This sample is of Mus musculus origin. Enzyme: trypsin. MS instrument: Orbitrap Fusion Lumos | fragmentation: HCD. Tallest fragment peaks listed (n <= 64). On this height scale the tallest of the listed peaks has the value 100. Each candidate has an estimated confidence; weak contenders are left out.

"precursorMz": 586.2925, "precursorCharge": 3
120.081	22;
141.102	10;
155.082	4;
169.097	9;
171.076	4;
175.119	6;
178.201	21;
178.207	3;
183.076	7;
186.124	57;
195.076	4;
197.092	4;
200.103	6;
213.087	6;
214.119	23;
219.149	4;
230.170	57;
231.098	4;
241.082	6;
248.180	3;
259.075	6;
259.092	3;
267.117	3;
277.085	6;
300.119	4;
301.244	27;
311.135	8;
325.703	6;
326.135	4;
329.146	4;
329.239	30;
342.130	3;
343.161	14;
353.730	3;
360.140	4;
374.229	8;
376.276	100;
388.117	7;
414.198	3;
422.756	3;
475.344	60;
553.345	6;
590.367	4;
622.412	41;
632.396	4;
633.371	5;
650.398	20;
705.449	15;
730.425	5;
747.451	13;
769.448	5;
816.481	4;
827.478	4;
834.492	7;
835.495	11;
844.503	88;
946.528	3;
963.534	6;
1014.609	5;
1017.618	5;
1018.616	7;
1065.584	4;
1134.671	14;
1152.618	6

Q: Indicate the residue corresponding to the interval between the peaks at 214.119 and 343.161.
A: They sit 129.042 apart, and that matches glutamate (E) (residue mass 129.043).

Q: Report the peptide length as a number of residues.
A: 13 residues in total.

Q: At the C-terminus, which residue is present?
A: K = lysine.

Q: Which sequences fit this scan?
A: NVEAQSTEEM[Oxidation]FVK[TMT6plex]
How sure: 99%

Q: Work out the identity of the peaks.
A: 376.276 [y1], 475.344 [y2], 622.412 [y3], 769.448 [y4], 214.119 [b2], 343.161 [b3], 414.198 [b4], 705.449 [y4-64], 834.492 [y5-64], 963.534 [y6-64], 197.092 [b2-17], 326.135 [b3-17], 186.124 [a2], 311.135 [internal-EAQ-18], 329.146 [internal-EAQ], 342.130 [internal-TEE-18], 360.140 [internal-TEE], 120.081 [imm(F)], 230.170 [intact tag]